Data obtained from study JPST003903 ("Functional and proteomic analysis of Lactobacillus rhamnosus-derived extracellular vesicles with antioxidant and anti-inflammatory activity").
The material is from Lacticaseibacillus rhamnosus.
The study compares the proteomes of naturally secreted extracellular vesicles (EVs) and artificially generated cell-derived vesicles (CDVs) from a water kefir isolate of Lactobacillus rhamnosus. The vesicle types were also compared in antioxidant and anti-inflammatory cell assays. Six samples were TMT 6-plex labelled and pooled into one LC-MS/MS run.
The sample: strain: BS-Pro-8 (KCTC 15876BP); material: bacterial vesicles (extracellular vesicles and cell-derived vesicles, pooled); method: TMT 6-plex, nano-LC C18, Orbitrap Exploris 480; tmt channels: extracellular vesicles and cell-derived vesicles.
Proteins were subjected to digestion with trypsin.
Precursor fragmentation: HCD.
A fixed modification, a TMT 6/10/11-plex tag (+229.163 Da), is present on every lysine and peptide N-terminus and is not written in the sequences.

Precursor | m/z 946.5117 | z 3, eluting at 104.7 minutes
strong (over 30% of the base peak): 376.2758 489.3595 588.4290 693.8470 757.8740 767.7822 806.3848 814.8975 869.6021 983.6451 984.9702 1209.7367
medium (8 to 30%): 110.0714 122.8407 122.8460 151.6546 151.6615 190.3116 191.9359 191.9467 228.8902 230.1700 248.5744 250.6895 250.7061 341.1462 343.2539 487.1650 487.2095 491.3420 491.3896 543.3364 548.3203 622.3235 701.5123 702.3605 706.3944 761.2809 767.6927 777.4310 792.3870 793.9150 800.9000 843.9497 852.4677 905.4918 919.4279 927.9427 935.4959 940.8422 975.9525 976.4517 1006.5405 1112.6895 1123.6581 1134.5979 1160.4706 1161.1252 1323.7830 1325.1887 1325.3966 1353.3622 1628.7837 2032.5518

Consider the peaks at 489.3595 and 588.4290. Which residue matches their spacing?
The separation is 99.0695, consistent with valine (V) at residue mass 99.0684.

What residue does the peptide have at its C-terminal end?
Lysine, written K.

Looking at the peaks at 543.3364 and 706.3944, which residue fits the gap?
Observed difference: 163.0580. Matching residue: tyrosine (Y). Residue mass: 163.0633.

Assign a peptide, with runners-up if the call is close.
LAEYAQTQHDQNPENPAIVLK (prob. 99%)

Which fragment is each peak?
y_6 = 869.6021 | b_12(2+) = 814.8975 | y_9 = 1209.7367 | y_3 = 588.4290 | b_10(2+) = 693.8470 | b_15(2+) = 984.9702 | b_12-NH3(2+) = 806.3848 | y_1 = 376.2758 | y_2 = 489.3595 | y_7 = 983.6451 | b_11(2+) = 757.8740 | b_6 = 905.4918 | b_8 = 1134.5979 | imm H = 110.0714 | b_7 = 1006.5405 | y_4 = 701.5123 | internal NPE = 341.1462 | precursor-NH3(3+) = 940.8422 | b_14(2+) = 927.9427 | b_1 = 343.2539 | b_4 = 706.3944 | intact tag = 230.1700 | b_15-NH3(2+) = 976.4517 | y_10 = 1323.7830 | b_5 = 777.4310 | b_12 = 1628.7837 | b_15-H2O(2+) = 975.9525 | b_3 = 543.3364 | b_14-NH3(2+) = 919.4279 | internal PENPAI = 622.3235 | y_8 = 1112.6895 | y_13(2+) = 852.4677 | y_13-NH3(2+) = 843.9497

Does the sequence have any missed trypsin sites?
No site was missed.